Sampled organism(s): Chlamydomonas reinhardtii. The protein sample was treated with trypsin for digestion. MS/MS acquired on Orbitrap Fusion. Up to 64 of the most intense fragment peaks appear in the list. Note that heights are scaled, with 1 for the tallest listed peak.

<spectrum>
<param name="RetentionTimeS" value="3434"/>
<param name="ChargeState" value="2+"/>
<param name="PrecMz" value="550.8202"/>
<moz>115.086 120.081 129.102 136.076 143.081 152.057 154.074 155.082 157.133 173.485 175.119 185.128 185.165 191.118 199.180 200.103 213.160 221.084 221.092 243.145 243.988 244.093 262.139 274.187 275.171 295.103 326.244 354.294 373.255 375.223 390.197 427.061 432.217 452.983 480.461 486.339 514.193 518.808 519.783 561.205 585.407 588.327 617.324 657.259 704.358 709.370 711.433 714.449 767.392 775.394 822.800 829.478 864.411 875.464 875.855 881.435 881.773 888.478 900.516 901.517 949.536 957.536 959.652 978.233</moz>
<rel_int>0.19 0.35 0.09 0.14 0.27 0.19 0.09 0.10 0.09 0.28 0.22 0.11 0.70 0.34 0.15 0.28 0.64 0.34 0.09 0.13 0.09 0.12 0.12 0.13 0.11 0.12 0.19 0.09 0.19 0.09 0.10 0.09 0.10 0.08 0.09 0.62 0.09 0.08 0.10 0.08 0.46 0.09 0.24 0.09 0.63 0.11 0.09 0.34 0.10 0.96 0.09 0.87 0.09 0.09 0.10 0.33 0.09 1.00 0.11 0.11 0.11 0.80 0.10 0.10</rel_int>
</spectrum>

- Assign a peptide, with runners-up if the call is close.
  {"VLIASGGIDGAK": "almost certain"}

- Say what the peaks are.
  129.102 = y1-H2O, 185.165 = a2, 213.160 = b2, 244.093 = int. DGA, 275.171 = y3, 326.244 = b3, 390.197 = y4, 617.324 = y7, 704.358 = y8, 711.433 = b8, 775.394 = y9, 888.478 = y10

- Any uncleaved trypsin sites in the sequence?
  No missed cleavages.